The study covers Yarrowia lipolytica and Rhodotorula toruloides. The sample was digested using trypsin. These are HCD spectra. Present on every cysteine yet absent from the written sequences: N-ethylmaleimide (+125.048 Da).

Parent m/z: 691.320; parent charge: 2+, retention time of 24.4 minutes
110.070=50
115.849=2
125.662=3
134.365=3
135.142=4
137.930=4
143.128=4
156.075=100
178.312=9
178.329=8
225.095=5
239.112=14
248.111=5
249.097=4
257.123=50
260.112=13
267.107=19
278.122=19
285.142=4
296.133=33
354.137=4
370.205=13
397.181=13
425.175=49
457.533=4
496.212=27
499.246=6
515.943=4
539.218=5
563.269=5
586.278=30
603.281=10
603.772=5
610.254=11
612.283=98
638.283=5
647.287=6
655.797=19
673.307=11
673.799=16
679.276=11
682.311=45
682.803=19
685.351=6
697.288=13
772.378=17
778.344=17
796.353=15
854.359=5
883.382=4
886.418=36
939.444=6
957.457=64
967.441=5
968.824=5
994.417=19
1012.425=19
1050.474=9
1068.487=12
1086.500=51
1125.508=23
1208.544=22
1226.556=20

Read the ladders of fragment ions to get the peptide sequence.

With a charge of 2+, the precursor at m/z 691.320 amounts to 1380.625 Da as a neutral molecule.

y ladder, starting at 19.018 for water plus a proton, read from the C-terminus:
y1 156.075: +137.057 = H
y2 257.123: +101.048 = T
y3 370.205: +113.082 = L/I
y4 499.246: +129.041 = E
y5 586.278: +87.032 = S
y6 685.351: +99.073 = V
y7 772.378: +87.027 = S
y8 886.418: +114.040 = N
y9 957.457: +71.039 = A
y10 1086.500: +129.043 = E
Interval from the last y ion to the full peptide (MH+): 295.13 = residues not identified by this step

Series: b; read from: N-terminus; start: a proton (1.007):
b? 296.133: +295.126 = residues not identified by this step
b? 425.175: +129.042 = E
b? 496.212: +71.037 = A
b? 610.254: +114.042 = N
b? 697.288: +87.034 = S
b? 796.353: +99.065 = V
b? 883.382: +87.029 = S
b? 1012.425: +129.043 = E
b? 1125.508: +113.083 = L/I
b? 1226.556: +101.048 = T
The whole peptide (MH+ - H2O) lies 137.07 above the last b ion, matching H

That gives {295.126}EANSVSELTH; these steps do not settle the rest. L stands for leucine or isoleucine, which have the same mass.

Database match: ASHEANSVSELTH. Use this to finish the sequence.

ASH accounts for the 295.126 gap (calc. 295.128).
Whole peptide: calculated 1380.627 Da, measured 1380.625.

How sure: confident
Peak assignments:
| m/z | ion |
|---|---|
| 156.075 | y1 |
| 257.123 | y2 |
| 370.205 | y3 |
| 499.246 | y4 |
| 586.278 | y5 |
| 685.351 | y6 |
| 772.378 | y7 |
| 886.418 | y8 |
| 957.457 | y9 |
| 1086.500 | y10 |
| 612.283 | y11++ |
| 655.797 | y12++ |
| 296.133 | b3 |
| 425.175 | b4 |
| 496.212 | b5 |
| 610.254 | b6 |
| 697.288 | b7 |
| 796.353 | b8 |
| 883.382 | b9 |
| 1012.425 | b10 |
| 1125.508 | b11 |
| 1226.556 | b12 |
| 239.112 | y2-H2O |
| 939.444 | y9-H2O |
| 1068.487 | y10-H2O |
| 603.281 | y11-H2O++ |
| 603.772 | y11-NH3++ |
| 647.287 | y12-NH3++ |
| 278.122 | b3-H2O |
| 679.276 | b7-H2O |
| 778.344 | b8-H2O |
| 994.417 | b10-H2O |
| 1208.544 | b12-H2O |
| 397.181 | a4 |
| 682.311 | parent-H2O++ |
| 682.803 | parent-NH3++ |
| 225.095 | int(SH) |
| 249.097 | int(HE-H2O) |
| 267.107 | int(HE) |
| 354.137 | int(SHE) |
| 110.070 | imm(H) |